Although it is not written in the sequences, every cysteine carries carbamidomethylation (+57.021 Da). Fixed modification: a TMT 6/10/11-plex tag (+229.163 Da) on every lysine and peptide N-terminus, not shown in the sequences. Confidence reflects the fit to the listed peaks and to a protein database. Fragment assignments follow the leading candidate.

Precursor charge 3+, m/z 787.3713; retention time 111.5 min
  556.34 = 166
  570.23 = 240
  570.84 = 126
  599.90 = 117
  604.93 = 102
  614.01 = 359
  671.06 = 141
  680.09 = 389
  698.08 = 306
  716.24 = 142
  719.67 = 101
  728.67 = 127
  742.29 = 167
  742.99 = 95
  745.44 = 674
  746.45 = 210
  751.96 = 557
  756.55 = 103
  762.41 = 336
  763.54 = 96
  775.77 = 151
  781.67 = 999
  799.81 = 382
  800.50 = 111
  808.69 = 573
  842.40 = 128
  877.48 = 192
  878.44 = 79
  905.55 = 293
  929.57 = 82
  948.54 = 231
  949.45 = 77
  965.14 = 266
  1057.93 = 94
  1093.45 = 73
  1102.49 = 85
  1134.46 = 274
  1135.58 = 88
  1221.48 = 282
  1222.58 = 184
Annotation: 762.41 -> y6; 877.48 -> y7; 948.54 -> y8; 1134.46 -> y9; 1221.48 -> y10; 680.09 -> y11(2+); 728.67 -> y12(2+); 808.69 -> y13(2+); 745.44 -> b5; 905.55 -> b6; 570.23 -> b8(2+); 614.01 -> b9(2+); 742.29 -> b11(2+); 799.81 -> b12(2+); 929.57 -> b14(2+); 965.14 -> b15(2+); 1057.93 -> b16(2+); 1093.45 -> b17(2+); 604.93 -> b9-H2O(2+); 698.08 -> b10-H2O(2+); 781.67 -> parent-H2O(3+); 746.45 -> b5 M+1; 763.54 -> y6 M+1; 878.44 -> y7 M+1; 949.45 -> y8 M+1; 1135.58 -> y9 M+1; 1222.58 -> y10 M+1
Sequence: SIVTDCPHSWADCVAWAR [99%]
Modifications: only the fixed ones
Calculated mass: 2359.1041 Da
Precursor error: -5.1 ppm
Protein: E1 ubiquitin-activating enzyme (uba1, A0A671UQN0)
Protein positions: 727-744
Species: Sparus aurata
Neutral mass: 2359.092 Da

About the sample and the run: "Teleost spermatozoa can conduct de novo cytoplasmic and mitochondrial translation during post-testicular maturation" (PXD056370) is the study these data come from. The specimen is from Sparus aurata. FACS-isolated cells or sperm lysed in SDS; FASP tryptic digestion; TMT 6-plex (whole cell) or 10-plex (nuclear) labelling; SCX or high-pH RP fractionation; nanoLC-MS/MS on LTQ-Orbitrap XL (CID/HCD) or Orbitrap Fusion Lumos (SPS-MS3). Proteolysis was carried out with trypsin. The peptide ions were fragmented by CID. MS2 resolution: low (0.5 m/z tolerance).